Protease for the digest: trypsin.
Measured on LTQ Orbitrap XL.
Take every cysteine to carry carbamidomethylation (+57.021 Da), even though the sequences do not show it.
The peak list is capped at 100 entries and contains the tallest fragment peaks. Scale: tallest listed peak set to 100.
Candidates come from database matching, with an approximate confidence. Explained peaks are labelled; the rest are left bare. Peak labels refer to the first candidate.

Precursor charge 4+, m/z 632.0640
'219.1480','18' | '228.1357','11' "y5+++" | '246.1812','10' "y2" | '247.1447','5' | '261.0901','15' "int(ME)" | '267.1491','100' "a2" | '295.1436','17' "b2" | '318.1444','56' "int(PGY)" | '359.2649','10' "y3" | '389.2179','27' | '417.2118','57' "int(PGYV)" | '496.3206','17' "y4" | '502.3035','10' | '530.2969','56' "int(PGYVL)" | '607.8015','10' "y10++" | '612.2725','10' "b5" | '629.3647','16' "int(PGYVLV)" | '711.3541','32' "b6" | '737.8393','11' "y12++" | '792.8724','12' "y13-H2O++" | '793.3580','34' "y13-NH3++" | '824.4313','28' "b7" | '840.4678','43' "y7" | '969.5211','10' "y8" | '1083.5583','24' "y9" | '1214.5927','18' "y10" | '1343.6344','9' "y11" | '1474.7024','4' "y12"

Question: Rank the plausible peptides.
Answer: FFPGYVLVQMEMNEGTWHLVK
Match confidence: 0.99

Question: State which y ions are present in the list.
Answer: y2, y3, y4, y5, y7, y8, y9, y10, y11 and y12.

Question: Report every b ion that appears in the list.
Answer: b2, b5, b6 and b7.